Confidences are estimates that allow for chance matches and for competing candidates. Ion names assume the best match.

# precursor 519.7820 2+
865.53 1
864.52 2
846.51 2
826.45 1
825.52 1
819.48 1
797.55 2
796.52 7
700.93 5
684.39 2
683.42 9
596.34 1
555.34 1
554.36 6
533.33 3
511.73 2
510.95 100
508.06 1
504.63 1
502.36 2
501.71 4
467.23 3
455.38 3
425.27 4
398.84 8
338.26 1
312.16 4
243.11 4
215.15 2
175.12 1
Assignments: 175.12: y_1; 312.16: y_2; 425.27: y_3; 554.36: y_4; 683.42: y_5; 796.52: y_6; 398.84: y_6++; 455.38: y_7++; 243.11: b_2; 864.52: b_7; 338.26: b_3-H2O; 467.23: b_4-H2O; 596.34: b_5-H2O; 846.51: b_7-H2O; 215.15: a_2; 510.95: precursor-H2O++; 555.34: y_4 iso1; 684.39: y_5 iso1; 797.55: y_6 iso1; 865.53: b_7 iso1
Peptide call: ELLEEIHR
Certainty: 0.99
Other possibilities: none found
Modifications: none; Monoisotopic mass: 1037.5506 Da; Precursor mass error: -1.1 ppm; Explained intensity: 88%; Cleavages seen: 7 of 7

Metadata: Experimental condition: run type: fraction series; organism: Methanosaeta and Candidatus Velamenicoccus archaeovorus (enrichment culture); material: cells; medium: methanogenic medium with limonene as carbon source; fraction: gel slice 10. Protein cleavage by trypsin. Tandem mass spectra were obtained on LTQ Orbitrap Velos by means of CID fragmentation. Expect fragment mass errors of up to 0.5 m/z.